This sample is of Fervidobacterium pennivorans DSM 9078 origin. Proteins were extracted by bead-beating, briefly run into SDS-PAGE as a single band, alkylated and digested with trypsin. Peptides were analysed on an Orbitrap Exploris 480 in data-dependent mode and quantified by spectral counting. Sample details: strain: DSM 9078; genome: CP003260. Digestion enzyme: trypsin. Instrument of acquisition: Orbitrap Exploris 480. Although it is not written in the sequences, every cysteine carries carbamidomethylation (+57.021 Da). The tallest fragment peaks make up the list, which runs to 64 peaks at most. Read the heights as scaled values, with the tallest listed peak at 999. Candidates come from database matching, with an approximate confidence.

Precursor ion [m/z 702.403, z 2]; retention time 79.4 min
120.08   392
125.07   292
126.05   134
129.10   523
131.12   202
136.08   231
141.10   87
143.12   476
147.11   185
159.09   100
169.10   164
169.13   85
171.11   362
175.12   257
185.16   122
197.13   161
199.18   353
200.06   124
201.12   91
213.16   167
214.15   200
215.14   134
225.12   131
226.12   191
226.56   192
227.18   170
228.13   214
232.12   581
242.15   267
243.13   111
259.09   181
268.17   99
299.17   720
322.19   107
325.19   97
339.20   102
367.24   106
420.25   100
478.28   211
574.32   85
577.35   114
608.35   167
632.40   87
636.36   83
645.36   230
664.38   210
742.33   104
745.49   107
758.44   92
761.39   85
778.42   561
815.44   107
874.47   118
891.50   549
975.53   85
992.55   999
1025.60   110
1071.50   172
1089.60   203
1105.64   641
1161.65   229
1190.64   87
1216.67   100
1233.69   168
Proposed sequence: AVQLTLNSVGVFR
ID confidence: secure
Modified residues: none
Monoisotopic mass: 1402.7932 Da
Explained intensity: 52%
Source protein: Purine nucleoside phosphorylase (Ferpe_0535, H9UAY0)
Protein positions: 222-234
Annotation: [(120.08, "immonium F"), (143.12, "a2"), (171.11, "b2"), (175.12, "y1"), (197.13, "internal LT-H2O"), (214.15, "internal QL-CO"), (215.14, "internal LT"), (228.13, "internal VQ"), (242.15, "internal QL"), (299.17, "b3"), (322.19, "y2"), (478.28, "y4"), (577.35, "y5"), (608.35, "y11-H2O^2"), (664.38, "y6"), (761.39, "y7-NH3"), (778.42, "y7"), (874.47, "y8-NH3"), (891.50, "y8"), (975.53, "y9-NH3"), (992.55, "y9"), (1105.64, "y10"), (1216.67, "y11-NH3"), (1233.69, "y11")]